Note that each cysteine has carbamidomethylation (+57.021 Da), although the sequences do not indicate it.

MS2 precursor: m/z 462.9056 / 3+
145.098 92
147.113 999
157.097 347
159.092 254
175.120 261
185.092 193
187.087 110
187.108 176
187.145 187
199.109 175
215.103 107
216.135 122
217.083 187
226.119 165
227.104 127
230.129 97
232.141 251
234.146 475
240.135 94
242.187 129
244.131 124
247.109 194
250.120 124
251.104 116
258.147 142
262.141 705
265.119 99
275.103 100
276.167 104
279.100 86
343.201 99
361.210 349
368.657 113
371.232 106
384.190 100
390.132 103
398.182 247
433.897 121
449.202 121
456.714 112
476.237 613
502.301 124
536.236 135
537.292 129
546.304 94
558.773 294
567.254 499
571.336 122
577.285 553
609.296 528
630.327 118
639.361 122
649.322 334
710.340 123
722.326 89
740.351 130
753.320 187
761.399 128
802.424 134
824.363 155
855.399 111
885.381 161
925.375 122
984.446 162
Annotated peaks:
147.113  y1
502.301  y4
639.361  y5
802.424  y6
537.292  y9++
433.897  y11+++
185.092  b2
258.147  y2-NH3
371.232  y3-NH3
157.097  a2
Top hit: SPETGLYHNLQK
ID confidence: 99%
Competing matches: none
Molecular formula: C61H95N17O20
Calculated mass: 1385.6939 Da
Error: +0.8 ppm
Intensity explained: 19%
Bond coverage: 7 of 11
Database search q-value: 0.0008
From protein: NAD-dependent deacetylase sirtuin 2 homolog (BmSirt2, Q5R1T8)
Residues: 109-120
Taxon: Bombyx mori
Neutral mass: 1385.695 Da

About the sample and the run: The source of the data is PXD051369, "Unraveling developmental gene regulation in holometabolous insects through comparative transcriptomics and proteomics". Taxon: Bombyx mori. Sample conditions: material: whole animal; time: pupa, day 3 post-pupation; stage: pupa. Digested with trypsin. MS/MS on Orbitrap Exploris 480, fragmentation by HCD.